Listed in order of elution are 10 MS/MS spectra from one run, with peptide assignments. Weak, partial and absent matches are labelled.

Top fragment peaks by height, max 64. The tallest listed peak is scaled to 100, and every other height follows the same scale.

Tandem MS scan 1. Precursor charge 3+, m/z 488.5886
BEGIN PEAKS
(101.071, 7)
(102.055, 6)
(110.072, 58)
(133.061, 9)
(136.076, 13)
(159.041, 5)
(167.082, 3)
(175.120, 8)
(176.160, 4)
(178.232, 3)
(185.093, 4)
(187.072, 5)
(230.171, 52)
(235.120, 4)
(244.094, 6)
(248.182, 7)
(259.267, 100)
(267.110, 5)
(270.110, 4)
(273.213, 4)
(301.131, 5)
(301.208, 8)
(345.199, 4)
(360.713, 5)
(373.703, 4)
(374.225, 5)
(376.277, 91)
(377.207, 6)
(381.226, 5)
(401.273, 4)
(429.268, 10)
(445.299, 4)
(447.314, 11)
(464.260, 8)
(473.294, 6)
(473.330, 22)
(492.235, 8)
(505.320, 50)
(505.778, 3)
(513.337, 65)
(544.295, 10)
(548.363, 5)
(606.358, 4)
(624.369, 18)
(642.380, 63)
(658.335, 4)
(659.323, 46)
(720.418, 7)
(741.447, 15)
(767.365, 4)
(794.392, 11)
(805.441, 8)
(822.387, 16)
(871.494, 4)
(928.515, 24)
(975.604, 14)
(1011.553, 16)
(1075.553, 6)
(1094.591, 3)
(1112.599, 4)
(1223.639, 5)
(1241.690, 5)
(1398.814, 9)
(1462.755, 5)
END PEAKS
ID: (+229.16)-AQN(+0.98)DYHEK(+229.16)
Chance of being right: 0.98
What each peak is: 376.277: y1, 642.380: y3, 110.072: immonium H, 230.171: whole tag, 505.320: y2, 659.323: b4, 624.369: y3-18, 822.387: b5, 136.076: immonium Y, 794.392: a5, 544.295: b3, 429.268: b2, 301.208: b1, 805.441: y4, 101.071: immonium Q, 102.055: immonium E, 244.094: int(QN(+0.98)), 267.110: int(HE), 301.131: int(YH), 273.213: a1, 401.273: a2

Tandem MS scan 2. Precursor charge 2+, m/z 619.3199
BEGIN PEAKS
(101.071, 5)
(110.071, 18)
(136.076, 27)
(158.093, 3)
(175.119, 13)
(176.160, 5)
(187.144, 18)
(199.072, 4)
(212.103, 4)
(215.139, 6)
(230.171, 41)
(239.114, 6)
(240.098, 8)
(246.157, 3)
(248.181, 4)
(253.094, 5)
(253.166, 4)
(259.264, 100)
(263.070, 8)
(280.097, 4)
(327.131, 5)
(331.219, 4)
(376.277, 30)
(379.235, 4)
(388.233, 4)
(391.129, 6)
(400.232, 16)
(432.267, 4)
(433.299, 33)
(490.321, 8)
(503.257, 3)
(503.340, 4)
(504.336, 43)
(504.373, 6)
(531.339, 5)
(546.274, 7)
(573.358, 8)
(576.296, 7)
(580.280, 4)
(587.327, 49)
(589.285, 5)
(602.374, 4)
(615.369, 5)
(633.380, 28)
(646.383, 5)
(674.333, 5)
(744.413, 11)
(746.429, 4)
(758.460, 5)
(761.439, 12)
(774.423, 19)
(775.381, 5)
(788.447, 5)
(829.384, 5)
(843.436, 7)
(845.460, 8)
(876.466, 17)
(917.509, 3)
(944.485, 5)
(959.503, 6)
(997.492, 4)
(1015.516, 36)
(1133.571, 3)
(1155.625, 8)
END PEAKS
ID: (+229.16)-TTVAGDAM(+15.99)AR
Chance of being right: 0.90
What each peak is: 587.327: precursor-64^2+, 230.171: whole tag, 774.423: b6, 400.232: y4-64, 175.119: y1, 845.460: b7, 843.436: y9-64, 531.339: b3, 746.429: a6, 331.219: b1, 602.374: b4, 503.340: a3, 432.267: b2, 158.093: y1-17, 246.157: y2

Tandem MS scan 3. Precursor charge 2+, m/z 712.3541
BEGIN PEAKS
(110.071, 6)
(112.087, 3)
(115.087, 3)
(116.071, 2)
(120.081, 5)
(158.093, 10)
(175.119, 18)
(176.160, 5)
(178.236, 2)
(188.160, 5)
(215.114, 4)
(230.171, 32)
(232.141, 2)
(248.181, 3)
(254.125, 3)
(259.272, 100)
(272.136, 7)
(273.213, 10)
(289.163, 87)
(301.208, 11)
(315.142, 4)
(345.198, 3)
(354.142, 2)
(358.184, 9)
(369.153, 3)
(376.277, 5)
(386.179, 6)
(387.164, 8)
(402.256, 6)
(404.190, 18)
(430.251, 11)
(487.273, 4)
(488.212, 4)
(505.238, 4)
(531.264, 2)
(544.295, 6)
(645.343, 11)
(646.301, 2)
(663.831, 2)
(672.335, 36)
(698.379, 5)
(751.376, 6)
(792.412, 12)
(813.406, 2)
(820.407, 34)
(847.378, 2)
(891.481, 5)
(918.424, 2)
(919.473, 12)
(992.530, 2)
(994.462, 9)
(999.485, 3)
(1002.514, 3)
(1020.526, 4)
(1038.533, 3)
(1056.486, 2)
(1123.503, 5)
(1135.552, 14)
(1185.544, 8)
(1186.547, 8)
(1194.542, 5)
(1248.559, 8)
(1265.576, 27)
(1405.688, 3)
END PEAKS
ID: (+229.16)-AEGGEFVTN(+0.98)GGR
Chance of being right: 0.99
What each peak is: 289.163: y3, 820.407: b6, 230.171: whole tag, 404.190: y4, 175.119: y1, 1135.552: b9, 792.412: a6, 919.473: b7, 430.251: b2, 301.208: b1, 158.093: y1-17, 273.213: a1, 994.462: y10, 387.164: y4-17, 272.136: y3-17, 544.295: b4, 402.256: a2, 386.179: y4-18, 751.376: y7, 1123.503: y11, 120.081: immonium F, 891.481: a7, 1020.526: b8, 487.273: b3, 215.114: y2-17, 488.212: y5-17, 505.238: y5, 112.087: immonium R-17, 1002.514: b8-18, 232.141: y2, 992.530: a8

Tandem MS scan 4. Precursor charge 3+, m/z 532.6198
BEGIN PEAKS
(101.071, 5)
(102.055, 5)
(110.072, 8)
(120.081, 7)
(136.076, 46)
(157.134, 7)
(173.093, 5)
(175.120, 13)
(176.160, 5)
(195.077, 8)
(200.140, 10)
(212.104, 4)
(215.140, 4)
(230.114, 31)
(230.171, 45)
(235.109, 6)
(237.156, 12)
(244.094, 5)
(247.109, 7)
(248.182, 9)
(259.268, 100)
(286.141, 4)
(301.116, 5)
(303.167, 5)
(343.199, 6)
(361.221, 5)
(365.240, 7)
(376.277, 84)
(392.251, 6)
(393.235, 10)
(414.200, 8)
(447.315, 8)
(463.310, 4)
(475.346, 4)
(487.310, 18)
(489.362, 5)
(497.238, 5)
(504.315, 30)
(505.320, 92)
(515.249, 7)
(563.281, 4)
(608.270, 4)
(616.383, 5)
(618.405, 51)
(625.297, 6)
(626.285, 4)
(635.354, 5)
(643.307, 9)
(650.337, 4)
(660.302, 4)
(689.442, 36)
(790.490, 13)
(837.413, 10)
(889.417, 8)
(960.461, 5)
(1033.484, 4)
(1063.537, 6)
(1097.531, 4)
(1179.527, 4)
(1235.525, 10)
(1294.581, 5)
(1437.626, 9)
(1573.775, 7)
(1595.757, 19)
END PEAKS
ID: TQLGDQYTALEK(+229.16)
Chance of being right: 0.99
What each peak is: 505.320: y2, 376.277: y1, 618.405: y3, 136.076: immonium Y, 230.171: whole tag, 689.442: y4, 230.114: b2, 487.310: y2-18, 790.490: y5, 643.307: b6, 414.200: int(QLGD), 515.249: b5, 343.199: b3, 625.297: b6-18, 173.093: int(TA), 301.116: int(GDQ), 244.094: int(DQ), 101.071: immonium Q, 102.055: immonium E, 497.238: b5-18, 286.141: int(LGD), 626.285: b6-17, 212.104: b2-18

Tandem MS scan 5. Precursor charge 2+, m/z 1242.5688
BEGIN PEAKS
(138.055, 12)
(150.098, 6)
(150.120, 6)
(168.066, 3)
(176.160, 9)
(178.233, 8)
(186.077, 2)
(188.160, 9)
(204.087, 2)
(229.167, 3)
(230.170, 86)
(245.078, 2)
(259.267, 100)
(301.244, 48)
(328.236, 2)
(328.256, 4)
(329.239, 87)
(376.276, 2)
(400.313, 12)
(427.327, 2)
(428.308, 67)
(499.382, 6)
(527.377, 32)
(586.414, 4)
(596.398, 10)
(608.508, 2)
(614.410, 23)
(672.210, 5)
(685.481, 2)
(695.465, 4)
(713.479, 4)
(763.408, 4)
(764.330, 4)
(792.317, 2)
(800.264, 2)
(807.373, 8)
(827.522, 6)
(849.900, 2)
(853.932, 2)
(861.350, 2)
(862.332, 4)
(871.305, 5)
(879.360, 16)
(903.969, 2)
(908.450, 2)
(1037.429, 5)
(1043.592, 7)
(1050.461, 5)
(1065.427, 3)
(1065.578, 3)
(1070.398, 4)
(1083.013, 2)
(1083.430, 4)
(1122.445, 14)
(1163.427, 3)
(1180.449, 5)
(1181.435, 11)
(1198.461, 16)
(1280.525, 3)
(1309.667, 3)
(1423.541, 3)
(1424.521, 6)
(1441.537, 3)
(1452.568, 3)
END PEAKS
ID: (+229.16)-VVVSVNTDQDQAQAQSQDGED, carrying a sodium ion in place of a proton (+21.982 Da) at an undetermined site
Chance of being right: 0.90
What each peak is: 329.239: b1, 230.170: whole tag, 428.308: b2, 301.244: a1, 527.377: b3, 614.410: b4, 1198.461: y11, 400.313: a2, 1181.435: y11-17, 596.398: b4-18, 1043.592: b8, 499.382: a3, 1424.521: y13-17, 827.522: b6, 672.210: y6, 1180.449: y11-18, 871.305: y8, 713.479: b5, 1070.398: y10, 695.465: b5-18, 586.414: a4, 1423.541: y13-18, 1441.537: y13, 245.078: y2-18, 685.481: a5, 800.264: y7

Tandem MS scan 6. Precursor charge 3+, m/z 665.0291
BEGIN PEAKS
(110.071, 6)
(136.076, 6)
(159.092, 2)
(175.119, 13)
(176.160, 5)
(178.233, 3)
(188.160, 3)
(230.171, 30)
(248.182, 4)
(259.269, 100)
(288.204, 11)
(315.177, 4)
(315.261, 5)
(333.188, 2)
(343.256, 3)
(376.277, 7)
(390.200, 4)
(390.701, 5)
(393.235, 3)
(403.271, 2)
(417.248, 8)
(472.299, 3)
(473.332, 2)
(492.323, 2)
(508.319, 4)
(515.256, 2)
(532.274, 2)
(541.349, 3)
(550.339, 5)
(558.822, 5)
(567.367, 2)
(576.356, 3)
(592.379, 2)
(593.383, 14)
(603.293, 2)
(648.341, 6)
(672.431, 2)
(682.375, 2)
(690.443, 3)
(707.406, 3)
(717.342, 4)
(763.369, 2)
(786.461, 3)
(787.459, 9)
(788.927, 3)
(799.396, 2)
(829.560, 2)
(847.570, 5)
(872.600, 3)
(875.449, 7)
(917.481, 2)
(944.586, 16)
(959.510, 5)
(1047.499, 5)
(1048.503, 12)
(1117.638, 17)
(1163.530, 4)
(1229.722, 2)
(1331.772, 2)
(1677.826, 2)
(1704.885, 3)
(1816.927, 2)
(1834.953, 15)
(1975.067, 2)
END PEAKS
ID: (+229.16)-LEK(+229.16)N(+0.98)GDITEDELR as its M+2 isotope
Chance of being right: 0.90
What each peak is: 230.171: whole tag, 944.586: b4, 175.119: y1, 1048.503: y9 M+1, 288.204: y2, 417.248: y3, 875.449: y7, 1047.499: y9, 558.822: b6^2+, 315.261: a1, 472.299: b2, 343.256: b1, 829.560: b3, 1229.722: b7, 532.274: y4

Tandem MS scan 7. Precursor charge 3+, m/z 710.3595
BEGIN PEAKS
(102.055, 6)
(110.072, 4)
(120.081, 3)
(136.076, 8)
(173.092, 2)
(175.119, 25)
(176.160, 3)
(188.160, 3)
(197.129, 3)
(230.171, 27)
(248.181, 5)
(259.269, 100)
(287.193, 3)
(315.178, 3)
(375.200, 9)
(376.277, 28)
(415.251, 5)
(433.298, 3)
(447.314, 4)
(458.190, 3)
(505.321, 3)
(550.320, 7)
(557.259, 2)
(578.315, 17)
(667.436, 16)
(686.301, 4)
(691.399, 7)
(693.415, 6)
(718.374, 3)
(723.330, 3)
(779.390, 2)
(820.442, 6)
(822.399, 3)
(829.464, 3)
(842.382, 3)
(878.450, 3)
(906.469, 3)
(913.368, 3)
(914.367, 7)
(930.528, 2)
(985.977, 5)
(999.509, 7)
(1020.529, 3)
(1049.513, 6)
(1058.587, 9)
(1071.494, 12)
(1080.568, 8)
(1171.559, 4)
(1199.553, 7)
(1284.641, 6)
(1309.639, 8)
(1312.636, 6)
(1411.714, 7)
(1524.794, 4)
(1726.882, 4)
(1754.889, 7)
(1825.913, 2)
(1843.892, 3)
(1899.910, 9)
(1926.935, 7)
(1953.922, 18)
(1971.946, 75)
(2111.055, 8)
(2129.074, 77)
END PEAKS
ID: (+229.16)-GAGYIENDQLVLTEAER, carrying a sodium ion in place of a proton (+21.982 Da) at an undetermined site
Chance of being right: 0.90
What each peak is: 2129.074: precursor, 230.171: whole tag, 175.119: y1, 578.315: b4, 1071.494: b8, 1058.587: y9, 375.200: y3, 1309.639: y11, 136.076: immonium Y, 550.320: a4, 691.399: b5, 1199.553: b9, 1754.889: b14, 1411.714: b11, 1312.636: b10, 1284.641: a10, 820.442: b6, 102.055: immonium E, 415.251: b3, 1726.882: a14, 1524.794: b12, 1171.559: a9, 287.193: b1, 718.374: y6, 1825.913: b15, 930.528: y8

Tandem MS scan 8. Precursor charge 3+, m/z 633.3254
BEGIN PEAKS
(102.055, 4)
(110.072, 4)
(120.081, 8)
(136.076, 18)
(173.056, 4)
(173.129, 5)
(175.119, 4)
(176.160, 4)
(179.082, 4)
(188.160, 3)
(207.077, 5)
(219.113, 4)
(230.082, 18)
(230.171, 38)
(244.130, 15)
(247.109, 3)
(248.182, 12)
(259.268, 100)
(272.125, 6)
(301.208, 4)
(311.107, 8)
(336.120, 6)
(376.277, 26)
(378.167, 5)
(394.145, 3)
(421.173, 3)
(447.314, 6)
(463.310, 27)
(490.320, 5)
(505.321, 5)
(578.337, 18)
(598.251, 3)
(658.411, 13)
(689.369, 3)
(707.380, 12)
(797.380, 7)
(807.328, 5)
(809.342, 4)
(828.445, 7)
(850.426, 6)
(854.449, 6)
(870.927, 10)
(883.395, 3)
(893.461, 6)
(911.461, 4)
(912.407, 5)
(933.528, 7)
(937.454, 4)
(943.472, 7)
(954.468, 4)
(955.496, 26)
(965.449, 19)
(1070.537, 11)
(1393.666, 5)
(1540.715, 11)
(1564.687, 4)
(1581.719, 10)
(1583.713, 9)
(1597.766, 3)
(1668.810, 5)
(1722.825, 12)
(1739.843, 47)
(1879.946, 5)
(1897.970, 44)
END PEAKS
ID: (+229.16)-AANQVDDWIEEK(+229.16), carrying a sodium ion in place of a proton (+21.982 Da) at an undetermined site
Chance of being right: 0.30
What each peak is: 1897.970: precursor, 230.171: whole tag, 376.277: y1, 965.449: b7, 1070.537: y6, 933.528: y5, 828.445: b6, 1393.666: b10, 505.321: y2, 102.055: immonium E, 301.208: b1, 937.454: a7, 1597.766: y11

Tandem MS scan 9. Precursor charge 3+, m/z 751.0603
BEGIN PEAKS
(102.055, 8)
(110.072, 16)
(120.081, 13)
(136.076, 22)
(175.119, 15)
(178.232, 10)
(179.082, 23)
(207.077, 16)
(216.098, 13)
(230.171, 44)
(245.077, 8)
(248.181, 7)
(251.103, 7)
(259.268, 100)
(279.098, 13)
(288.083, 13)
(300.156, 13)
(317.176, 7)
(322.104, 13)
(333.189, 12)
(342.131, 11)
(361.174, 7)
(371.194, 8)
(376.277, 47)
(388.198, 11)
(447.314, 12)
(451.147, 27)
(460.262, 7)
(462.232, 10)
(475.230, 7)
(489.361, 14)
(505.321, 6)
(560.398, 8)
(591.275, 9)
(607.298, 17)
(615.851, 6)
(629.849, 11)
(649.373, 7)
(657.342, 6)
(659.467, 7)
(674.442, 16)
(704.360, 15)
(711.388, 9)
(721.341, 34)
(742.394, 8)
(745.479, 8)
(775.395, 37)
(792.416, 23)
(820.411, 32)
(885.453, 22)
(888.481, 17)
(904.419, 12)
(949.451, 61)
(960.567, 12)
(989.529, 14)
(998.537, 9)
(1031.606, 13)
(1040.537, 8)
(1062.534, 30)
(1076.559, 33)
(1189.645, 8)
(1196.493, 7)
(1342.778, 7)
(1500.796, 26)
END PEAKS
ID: (+229.16)-TEM(+15.99)NVELISTIAIEEGTR
Chance of being right: 0.99
What each peak is: 949.451: b6, 230.171: whole tag, 775.395: y7, 721.341: b4, 1076.559: y10, 820.411: b5, 1062.534: b7, 792.416: a5, 885.453: b6-64, 607.298: b3, 888.481: y8, 704.360: y6, 175.119: y1, 989.529: y9, 333.189: y3, 388.198: y7^2+, 462.232: y4, 591.275: y5, 998.537: b7-64, 1189.645: y11, 102.055: immonium E, 460.262: b2, 657.342: b4-64

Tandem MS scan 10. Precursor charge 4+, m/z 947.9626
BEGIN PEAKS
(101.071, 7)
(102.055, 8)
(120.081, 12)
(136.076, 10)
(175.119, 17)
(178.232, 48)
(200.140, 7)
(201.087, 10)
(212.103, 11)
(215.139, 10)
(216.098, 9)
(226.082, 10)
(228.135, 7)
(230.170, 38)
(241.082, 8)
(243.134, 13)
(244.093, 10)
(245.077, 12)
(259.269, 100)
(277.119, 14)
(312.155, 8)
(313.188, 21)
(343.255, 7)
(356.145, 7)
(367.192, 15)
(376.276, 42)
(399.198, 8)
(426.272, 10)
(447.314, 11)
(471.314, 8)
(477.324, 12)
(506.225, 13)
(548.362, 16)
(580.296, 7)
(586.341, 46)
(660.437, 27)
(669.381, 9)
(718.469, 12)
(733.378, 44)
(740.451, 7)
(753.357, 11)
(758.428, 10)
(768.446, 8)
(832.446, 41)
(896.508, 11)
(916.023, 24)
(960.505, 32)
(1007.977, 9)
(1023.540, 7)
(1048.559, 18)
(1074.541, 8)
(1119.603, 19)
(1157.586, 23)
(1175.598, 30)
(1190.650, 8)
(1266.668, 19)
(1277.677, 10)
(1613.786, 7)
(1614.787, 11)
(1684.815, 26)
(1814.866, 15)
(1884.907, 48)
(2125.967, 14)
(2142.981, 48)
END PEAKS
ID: (+229.16)-LQDM(+15.99)VQNTIENIEEAEASMEFASGEDK(+229.16)QR as its M+2 isotope
Chance of being right: 0.98
What each peak is: 1884.907: y15, 2142.981: y17, 586.341: b3, 733.378: b4, 832.446: b5, 230.170: whole tag, 960.505: b6, 1175.598: b8, 660.437: y3, 1684.815: y13, 1157.586: b8-18, 1266.668: y9, 1119.603: y8, 1048.559: y7, 175.119: y1, 277.119: int(EF), 2125.967: y17-17, 243.134: int(IE), 120.081: immonium F, 245.077: int(ED), 896.508: b6-64, 1614.787: y12 M+1, 244.093: int(QD), 201.087: int(EA), 215.139: int(TI), 669.381: b4-64, 216.098: int(NT), 471.314: b2, 1074.541: b7, 102.055: immonium E, 768.446: b5-64, 228.135: int(VQ), 343.255: b1, 101.071: immonium Q, 1613.786: y12, 200.140: int(VQ-28)

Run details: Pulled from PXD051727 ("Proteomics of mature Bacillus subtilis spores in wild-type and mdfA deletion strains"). In terms of species, the sample is from Bacillus subtilis PY79. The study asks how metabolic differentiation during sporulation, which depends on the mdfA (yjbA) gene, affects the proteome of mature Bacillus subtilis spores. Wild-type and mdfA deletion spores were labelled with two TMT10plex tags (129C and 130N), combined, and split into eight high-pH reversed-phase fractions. The sample: strain: PY79; material: mature spores; extract: high pH reversed-phase peptide fraction; fraction: 1. The peptides come from proteins digested with trypsin. Acquisition was done on Orbitrap Fusion.